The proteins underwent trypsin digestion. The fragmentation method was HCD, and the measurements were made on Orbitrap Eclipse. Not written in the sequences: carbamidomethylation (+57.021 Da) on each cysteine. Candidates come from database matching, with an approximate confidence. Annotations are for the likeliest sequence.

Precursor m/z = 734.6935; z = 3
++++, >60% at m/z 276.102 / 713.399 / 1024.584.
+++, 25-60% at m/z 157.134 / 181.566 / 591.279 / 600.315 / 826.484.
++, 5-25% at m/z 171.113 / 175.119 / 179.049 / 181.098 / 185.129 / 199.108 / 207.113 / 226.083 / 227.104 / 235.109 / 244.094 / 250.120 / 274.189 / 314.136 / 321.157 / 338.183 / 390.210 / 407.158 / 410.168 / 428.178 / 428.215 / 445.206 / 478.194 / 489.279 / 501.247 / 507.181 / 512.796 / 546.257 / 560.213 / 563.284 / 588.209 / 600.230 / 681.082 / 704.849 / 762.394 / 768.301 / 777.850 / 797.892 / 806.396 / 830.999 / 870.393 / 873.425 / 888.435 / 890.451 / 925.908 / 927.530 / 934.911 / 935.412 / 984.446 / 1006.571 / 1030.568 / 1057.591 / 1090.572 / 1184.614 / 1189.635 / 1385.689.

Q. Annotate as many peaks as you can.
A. y1 175.119; y2 338.183; y3 501.247; y4 600.315; y5 713.399; y6 826.484; y7 927.530; y8 1024.584; y8++ 512.796; y9 1184.614; y11 1385.689; y13++ 806.396; b2 185.129; b4 428.215; b5 591.279; y2-NH3 321.157; y8-H2O 1006.571; a2 157.134; a5 563.284; int PT-CO 171.113; int PT-H2O 181.098; int PT 199.108; int EN-H2O 226.083; int PE 227.104; int EN 244.094; int PES 314.136; int ENY 407.158; int PESN 428.178; int PESNC 588.209

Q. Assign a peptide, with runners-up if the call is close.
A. AIENYPESNCPTLIVYYR - confident